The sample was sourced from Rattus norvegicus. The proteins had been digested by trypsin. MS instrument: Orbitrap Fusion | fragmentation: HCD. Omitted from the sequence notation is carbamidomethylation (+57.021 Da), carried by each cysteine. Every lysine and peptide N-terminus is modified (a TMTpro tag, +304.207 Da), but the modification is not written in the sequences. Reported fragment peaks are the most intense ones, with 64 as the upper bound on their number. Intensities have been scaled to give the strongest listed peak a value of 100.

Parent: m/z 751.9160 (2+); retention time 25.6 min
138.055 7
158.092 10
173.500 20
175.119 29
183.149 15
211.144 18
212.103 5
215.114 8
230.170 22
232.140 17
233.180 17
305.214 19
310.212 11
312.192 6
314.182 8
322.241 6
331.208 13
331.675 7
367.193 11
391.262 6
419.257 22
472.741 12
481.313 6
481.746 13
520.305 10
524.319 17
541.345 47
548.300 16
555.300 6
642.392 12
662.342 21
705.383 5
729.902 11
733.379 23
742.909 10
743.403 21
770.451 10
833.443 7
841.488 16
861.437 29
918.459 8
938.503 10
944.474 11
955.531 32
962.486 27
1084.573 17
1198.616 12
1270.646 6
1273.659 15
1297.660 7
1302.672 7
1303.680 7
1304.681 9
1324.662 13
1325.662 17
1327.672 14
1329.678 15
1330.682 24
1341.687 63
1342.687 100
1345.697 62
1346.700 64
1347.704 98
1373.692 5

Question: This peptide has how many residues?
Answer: Residue count: 11.

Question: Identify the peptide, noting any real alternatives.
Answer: NENAQTPLVGR, probability 0.99

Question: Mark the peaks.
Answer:
mz,ion
158.092,y1-NH3
175.119,y1
215.114,y2-NH3
232.140,y2
305.214,whole tag
310.212,int. PLV
312.192,int. TPL
314.182,y3-NH3
331.208,y3
391.262,a1
419.257,b1
520.305,a2
524.319,y5-NH3
541.345,y5
548.300,b2
642.392,y6
662.342,b3
705.383,a4
733.379,b4
742.909,precursor-H2O 2+
743.403,precursor-NH3 2+
770.451,y7
833.443,a5
841.488,y8
861.437,b5
938.503,y9-NH3
944.474,b6-H2O
955.531,y9
962.486,b6
1084.573,y10

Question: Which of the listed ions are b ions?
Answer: b1, b2, b3, b4, b5 and b6.

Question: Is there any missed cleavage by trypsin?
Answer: Zero missed sites.

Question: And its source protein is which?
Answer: Lysophosphatidylcholine acyltransferase 2 (Lpcat2, P0C1Q3), residues 167 to 177.

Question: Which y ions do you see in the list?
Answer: y1, y2, y3, y5, y6, y7, y8, y9 and y10.